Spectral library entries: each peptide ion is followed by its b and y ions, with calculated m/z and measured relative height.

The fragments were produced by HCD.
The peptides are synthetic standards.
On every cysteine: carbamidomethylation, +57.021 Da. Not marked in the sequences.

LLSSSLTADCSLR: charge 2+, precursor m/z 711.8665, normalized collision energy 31
175.119 → 126 (y1)
227.175 → 296 (b2)
314.207 → 135 (b3)
535.266 → 231 (y4)
650.293 → 185 (y5)
721.330 → 325 (y6)
822.377 → 747 (y7)
935.461 → 346 (y8)
1022.494 → 293 (y9)
1109.526 → 289 (y10)
1196.558 → 999 (y11)
1309.642 → 60 (y12)

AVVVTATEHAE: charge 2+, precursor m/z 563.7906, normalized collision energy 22
148.060 → 126 (y1)
171.113 → 574 (b2)
219.098 → 34 (y2)
270.181 → 837 (b3)
356.156 → 58 (y3)
369.250 → 302 (b4)
379.669 → 27 (y7++)
429.204 → 50 (y8++)
454.745 → 6 (b9++)
470.297 → 120 (b5)
478.738 → 339 (y9++)
485.199 → 57 (y4)
490.264 → 30 (b10++)
528.272 → 25 (y10++)
541.334 → 41 (b6)
586.247 → 237 (y5)
642.382 → 13 (b7)
657.284 → 330 (y6)
758.332 → 999 (y7)
857.400 → 649 (y8)
908.484 → 22 (b9)
956.468 → 525 (y9)

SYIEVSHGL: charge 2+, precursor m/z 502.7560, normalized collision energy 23
132.102 → 155 (y1)
251.103 → 587 (b2)
326.182 → 75 (y3)
364.187 → 187 (b3)
377.708 → 233 (y7++)
413.214 → 181 (y4)
493.229 → 76 (b4)
512.283 → 225 (y5)
641.325 → 598 (y6)
754.409 → 999 (y7)

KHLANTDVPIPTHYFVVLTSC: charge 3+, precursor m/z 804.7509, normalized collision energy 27
179.048 → 938 (y1)
266.081 → 999 (y2)
266.161 → 28 (b2)
367.128 → 306 (y3)
379.245 → 30 (b3)
390.704 → 17 (b7++)
440.238 → 31 (b8++)
450.282 → 15 (b4)
480.212 → 111 (y4)
488.764 → 101 (b9++)
545.306 → 50 (b10++)
579.281 → 37 (y5)
665.373 → 12 (b6)
678.349 → 9 (y6)
712.886 → 41 (b13++)
780.400 → 100 (b7)
794.418 → 95 (b14++)
867.952 → 219 (b15++)
879.468 → 163 (b8)
917.486 → 530 (b16++)
967.020 → 735 (b17++)
1023.562 → 499 (b18++)
1074.086 → 289 (b19++)
1089.605 → 140 (b10)
1117.602 → 86 (b20++)
1287.706 → 17 (b12)
1323.640 → 31 (y11)

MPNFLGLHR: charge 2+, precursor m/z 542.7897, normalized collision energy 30
175.119 → 147 (y1)
229.101 → 59 (b2)
312.178 → 72 (y2)
343.143 → 94 (b3)
371.722 → 8 (y6++)
425.262 → 45 (y3)
428.743 → 82 (y7++)
477.269 → 999 (y8++)
482.283 → 484 (y4)
490.212 → 73 (b4)
595.367 → 389 (y5)
603.296 → 13 (b5)
742.436 → 350 (y6)
856.479 → 504 (y7)
910.460 → 22 (b8)
953.532 → 327 (y8)

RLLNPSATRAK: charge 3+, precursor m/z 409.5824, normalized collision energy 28
147.113 → 22 (y1)
218.150 → 6 (y2)
238.153 → 11 (y4++)
249.163 → 29 (b4++)
270.192 → 91 (b2)
273.672 → 21 (y5++)
297.690 → 15 (b5++)
341.206 → 12 (b6++)
365.714 → 292 (y7++)
374.251 → 15 (y3)
383.277 → 208 (b3)
422.735 → 6 (y8++)
475.299 → 193 (y4)
497.319 → 999 (b4)
540.817 → 19 (b10++)
546.336 → 602 (y5)
633.368 → 330 (y6)
681.404 → 20 (b6)
730.421 → 132 (y7)
752.441 → 7 (b7)
844.464 → 5 (y8)

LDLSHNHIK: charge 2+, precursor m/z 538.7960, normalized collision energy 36
147.113 → 999 (y1)
229.118 → 218 (b2)
260.197 → 285 (y2)
368.198 → 64 (y6++)
424.741 → 91 (y7++)
511.299 → 89 (y4)
735.390 → 200 (y6)
817.395 → 205 (b7)
930.479 → 92 (b8)

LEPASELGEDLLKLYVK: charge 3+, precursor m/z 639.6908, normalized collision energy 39
147.113 → 999 (y1)
243.134 → 864 (b2)
246.181 → 395 (y2)
409.245 → 267 (y3)
498.256 → 233 (b5)
522.329 → 418 (y4)
589.345 → 304 (y10++)
645.887 → 287 (y11++)
650.424 → 383 (y5)
753.924 → 167 (y13++)
763.508 → 145 (y6)
991.619 → 189 (y8)
1177.683 → 386 (y10)
1290.767 → 114 (y11)